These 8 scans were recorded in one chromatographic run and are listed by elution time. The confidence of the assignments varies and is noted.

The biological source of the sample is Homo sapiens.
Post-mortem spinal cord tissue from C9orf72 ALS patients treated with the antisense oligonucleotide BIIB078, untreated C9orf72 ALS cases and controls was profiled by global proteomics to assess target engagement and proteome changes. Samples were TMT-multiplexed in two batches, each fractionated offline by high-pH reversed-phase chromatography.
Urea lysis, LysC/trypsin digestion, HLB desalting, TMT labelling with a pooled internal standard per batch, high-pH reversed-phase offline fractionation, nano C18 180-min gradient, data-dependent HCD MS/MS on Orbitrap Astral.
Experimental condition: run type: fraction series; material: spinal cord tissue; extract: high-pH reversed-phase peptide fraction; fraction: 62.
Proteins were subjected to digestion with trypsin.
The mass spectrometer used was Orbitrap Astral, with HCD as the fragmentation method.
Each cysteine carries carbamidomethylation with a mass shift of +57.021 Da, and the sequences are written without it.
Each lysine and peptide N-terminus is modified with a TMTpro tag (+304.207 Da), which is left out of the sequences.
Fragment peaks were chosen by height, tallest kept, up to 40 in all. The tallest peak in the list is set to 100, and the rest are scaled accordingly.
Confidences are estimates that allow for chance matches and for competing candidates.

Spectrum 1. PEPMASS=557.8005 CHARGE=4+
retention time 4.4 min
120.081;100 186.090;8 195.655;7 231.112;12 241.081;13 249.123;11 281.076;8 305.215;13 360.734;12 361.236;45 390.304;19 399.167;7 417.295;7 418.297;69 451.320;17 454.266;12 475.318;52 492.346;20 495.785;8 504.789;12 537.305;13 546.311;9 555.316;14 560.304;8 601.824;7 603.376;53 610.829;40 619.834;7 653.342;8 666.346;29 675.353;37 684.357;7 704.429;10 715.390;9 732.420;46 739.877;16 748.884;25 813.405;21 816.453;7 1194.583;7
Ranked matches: none found
Observed mass: 2227.173 Da

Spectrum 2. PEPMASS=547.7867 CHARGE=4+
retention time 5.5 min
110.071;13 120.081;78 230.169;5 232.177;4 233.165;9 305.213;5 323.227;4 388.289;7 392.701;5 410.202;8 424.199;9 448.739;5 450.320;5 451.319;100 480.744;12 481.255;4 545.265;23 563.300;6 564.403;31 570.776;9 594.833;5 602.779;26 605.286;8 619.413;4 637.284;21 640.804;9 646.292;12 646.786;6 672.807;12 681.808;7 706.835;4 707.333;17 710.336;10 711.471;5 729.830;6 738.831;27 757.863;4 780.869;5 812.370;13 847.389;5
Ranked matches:
1. EEM(ox)HLEDSANFIK picked at isotope +1 (99%)
Bond coverage: 11 of 12; Taxon: Homo sapiens; Observed mass: 2187.118 Da (M+1 peak)
Explained peaks: 451.319 = y1+ +K | 564.403 = y2+ +I | 711.471 = y3+ +F | 563.300 = b2+ +EE | 710.336 = b3+ +M(ox) | 847.389 = b4+ +H | 424.199 = b4++ | 480.744 = b5++ +L | 545.265 = b6++ +E | 602.779 = b7++ +D | 646.292 = b8++ +S | 681.808 = b9++ +A | 738.831 = b10++ +N | 812.370 = b11++ +F | 637.284 = b8-H2O++ | 672.807 = b9-H2O++ | 729.830 = b10-H2O++ | 110.071 = H immonium | 120.081 = F immonium | 305.213 = whole tag

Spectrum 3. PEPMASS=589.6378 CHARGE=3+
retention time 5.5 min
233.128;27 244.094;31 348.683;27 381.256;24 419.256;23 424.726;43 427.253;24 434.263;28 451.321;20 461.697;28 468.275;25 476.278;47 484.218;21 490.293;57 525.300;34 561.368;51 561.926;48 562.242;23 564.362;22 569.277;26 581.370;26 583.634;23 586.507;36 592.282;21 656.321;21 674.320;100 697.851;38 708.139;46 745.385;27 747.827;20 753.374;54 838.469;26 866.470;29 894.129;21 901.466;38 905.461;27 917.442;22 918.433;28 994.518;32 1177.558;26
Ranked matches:
1. EFDGIGAVSGGGAT(-h2o)SR (15%)
2. EFDGIGAVSGGGATS(-h2o)R (10%)
3. EFDGIGAVS(-h2o)GGGATSR (10%)
These differ only in where the modification sits.
Observed mass: 1765.892 Da
Explained peaks (first sequence): 674.320 = y8+ | 901.466 = y11+ +GAV | 434.263 = b1+ +E | 753.374 = b4+ +FDG | 866.470 = b5+ +I | 994.518 = b7+ +GA | 569.277 = y7-H2O+ | 656.321 = y8-H2O+ | 905.461 = b6-H2O+ | 838.469 = a5+ | 583.634 = parent-H2O+++

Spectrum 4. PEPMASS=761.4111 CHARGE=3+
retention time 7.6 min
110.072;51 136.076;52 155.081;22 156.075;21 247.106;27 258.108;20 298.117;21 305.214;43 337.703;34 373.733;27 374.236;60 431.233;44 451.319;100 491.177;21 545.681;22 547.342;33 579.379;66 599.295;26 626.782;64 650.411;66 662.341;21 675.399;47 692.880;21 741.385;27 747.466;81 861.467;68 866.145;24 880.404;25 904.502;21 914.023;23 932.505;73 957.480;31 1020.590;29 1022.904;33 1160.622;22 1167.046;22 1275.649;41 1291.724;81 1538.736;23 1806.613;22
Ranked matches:
1. LEQGQ(deam)AIDDLM(ox)PAQK (95%)
Bond coverage: 10 of 14; Taxon: Homo sapiens; Observed mass: 2281.211 Da
Explained peaks: 451.319 = y1+ +K | 579.379 = y2+ +Q | 650.411 = y3+ +A | 747.466 = y4+ +P | 374.236 = y4++ | 547.342 = b2+ +LE | 675.399 = b3+ +Q | 861.467 = b5+ +GQ(deam) | 932.505 = b6+ +A | 1160.622 = b8+ +ID | 1275.649 = b9+ +D | 904.502 = a6+ | 258.108 = int. EQ | 305.214 = whole tag

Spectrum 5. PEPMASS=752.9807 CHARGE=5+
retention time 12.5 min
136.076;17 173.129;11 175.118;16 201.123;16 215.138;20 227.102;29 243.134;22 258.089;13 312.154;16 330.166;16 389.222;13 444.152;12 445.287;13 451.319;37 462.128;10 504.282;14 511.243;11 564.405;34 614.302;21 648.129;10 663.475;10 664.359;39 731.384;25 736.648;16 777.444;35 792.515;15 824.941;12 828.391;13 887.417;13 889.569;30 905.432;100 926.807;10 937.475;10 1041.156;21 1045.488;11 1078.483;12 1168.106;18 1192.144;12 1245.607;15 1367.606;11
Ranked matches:
1. ASGSGLCEGDEVVSINGNPCADLTYPEVIK picked at isotope +1 (85%)
Bond coverage: 9 of 29; Taxon: Homo sapiens; Observed mass: 3759.867 Da (M+1 peak)
Explained peaks: 451.319 = y1+ +K | 564.405 = y2+ +I | 663.475 = y3+ +V | 792.515 = y4+ +E | 889.569 = y5+ +P | 445.287 = y5++ | 664.359 = b5+ | 777.444 = b6+ +L | 937.475 = b7+ +C | 1367.606 = b11+ | 312.154 = int. DLT-H2O | 330.166 = int. DLT | 444.152 = int. PCAD | 462.128 = int. CEGD | 136.076 = Y immonium

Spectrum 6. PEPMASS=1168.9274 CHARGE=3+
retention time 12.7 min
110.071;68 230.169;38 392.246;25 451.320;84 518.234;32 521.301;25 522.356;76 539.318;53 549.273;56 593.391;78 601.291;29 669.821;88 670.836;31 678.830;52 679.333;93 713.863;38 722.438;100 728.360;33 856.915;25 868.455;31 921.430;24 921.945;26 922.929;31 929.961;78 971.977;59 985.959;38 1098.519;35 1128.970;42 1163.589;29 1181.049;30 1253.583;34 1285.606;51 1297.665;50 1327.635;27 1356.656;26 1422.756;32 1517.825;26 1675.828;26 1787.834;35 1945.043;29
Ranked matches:
1. SFPS(-h2o)YYTSHVQEEQIEVEETIEAAK (40%)
2. SFPSYYT(-h2o)SHVQEEQIEVEETIEAAK (25%)
3. SFPSYYTS(-h2o)HVQEEQIEVEETIEAAK (20%)
These differ only in where the modification sits.
Taxon: Homo sapiens; Observed mass: 3503.760 Da
Explained peaks (first sequence): 451.320 = y1+ +K | 522.356 = y2+ +A | 593.391 = y3+ +A | 722.438 = y4+ +E | 1422.756 = y10+ | 392.246 = b1+ +S | 539.318 = b2+ +F | 868.455 = b5+ +PS(-h2o)Y | 1356.656 = b9+ | 678.830 = b9++ | 728.360 = b10++ +V | 856.915 = b12++ +QE | 921.430 = b13++ +E | 1517.825 = y11-H2O+ | 521.301 = b2-H2O+ | 669.821 = b9-H2O++ | 110.071 = H immonium

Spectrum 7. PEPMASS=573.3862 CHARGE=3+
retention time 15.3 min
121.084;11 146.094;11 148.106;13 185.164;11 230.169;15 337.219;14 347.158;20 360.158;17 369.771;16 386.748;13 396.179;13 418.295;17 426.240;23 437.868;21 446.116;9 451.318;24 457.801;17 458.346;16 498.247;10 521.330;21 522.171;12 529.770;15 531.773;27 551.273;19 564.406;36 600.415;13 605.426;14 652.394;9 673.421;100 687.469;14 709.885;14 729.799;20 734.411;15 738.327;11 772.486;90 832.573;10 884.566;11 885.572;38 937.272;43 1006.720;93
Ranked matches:
1. LSPAVIVGLLK (99%)
Bond coverage: 6 of 10; Taxon: Homo sapiens; Observed mass: 1717.137 Da
Explained peaks: 451.318 = y1+ +K | 564.406 = y2+ +L | 418.295 = b1+ +L | 673.421 = b4+ +SPA | 772.486 = b5+ +V | 885.572 = b6+ +I

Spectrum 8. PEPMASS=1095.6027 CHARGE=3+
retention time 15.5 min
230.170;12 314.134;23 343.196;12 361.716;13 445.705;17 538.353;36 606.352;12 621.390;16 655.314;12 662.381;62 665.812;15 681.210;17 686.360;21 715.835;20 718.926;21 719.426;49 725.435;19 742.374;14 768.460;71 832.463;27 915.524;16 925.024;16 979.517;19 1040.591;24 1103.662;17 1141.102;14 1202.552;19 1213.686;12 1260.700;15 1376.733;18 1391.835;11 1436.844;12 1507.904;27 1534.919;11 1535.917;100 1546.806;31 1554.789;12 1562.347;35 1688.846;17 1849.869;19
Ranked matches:
1. FNRPFLMIIVPTDTQNIFFM(ox)SK picked at isotope +1 (90%)
Bond coverage: 9 of 21; Taxon: Homo sapiens; Observed mass: 3283.786 Da (M+1 peak)
Explained peaks: 538.353 = y2+ +SK | 343.196 = y3++ +M(ox) | 832.463 = y4+ +F | 979.517 = y5+ +F | 361.716 = b3++ +FNR | 662.381 = b8++ | 1436.844 = b9+ +I | 718.926 = b9++ | 1535.917 = b10+ +V | 768.460 = b10++ | 925.024 = b13++ +PTD | 621.390 = y3-CH4SO+ | 915.524 = y5-CH4SO+ | 314.134 = int. PTD | 719.426 = b9++ iso1